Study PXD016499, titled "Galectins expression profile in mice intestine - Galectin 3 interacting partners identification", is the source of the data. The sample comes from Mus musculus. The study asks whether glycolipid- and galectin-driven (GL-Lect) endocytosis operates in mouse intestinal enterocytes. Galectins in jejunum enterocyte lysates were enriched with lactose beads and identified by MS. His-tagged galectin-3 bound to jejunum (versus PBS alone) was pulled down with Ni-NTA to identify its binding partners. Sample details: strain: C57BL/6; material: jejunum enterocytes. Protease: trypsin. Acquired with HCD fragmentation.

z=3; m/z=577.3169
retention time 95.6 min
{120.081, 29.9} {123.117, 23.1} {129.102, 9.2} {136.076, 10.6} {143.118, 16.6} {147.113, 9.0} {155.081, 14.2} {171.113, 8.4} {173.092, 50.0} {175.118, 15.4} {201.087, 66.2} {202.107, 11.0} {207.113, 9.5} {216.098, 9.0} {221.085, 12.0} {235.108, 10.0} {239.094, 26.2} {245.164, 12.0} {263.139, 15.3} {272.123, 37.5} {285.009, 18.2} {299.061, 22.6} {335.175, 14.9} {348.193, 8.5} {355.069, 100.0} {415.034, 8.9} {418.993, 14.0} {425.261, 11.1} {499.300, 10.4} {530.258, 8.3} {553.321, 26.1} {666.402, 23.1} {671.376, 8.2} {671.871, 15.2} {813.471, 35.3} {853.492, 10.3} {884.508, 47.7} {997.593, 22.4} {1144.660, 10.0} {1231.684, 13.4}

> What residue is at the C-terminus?
Arginine (R).

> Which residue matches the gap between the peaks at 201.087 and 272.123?
A difference of 71.036 is observed; it matches alanine (A), residue mass 71.037.

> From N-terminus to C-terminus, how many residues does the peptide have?
15 residues in total.

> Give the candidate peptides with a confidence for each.
AEAVQSFLAFIQHLR, 99%

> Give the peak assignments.
201.087: b2, 173.092: a2, 884.508: y7, 272.123: b3, 813.471: y6, 120.081: imm(F), 553.321: y4, 666.402: y5, 997.593: y8, 143.118: internal AV-CO, 175.118: y1, 671.871: y11-NH3++, 1231.684: y10, 425.261: y3, 499.300: y8++, 235.108: internal SF, 1144.660: y9, 207.113: internal SF-CO, 216.098: internal QS, 348.193: internal SFL, 171.113: internal AV, 671.376: y11-H2O++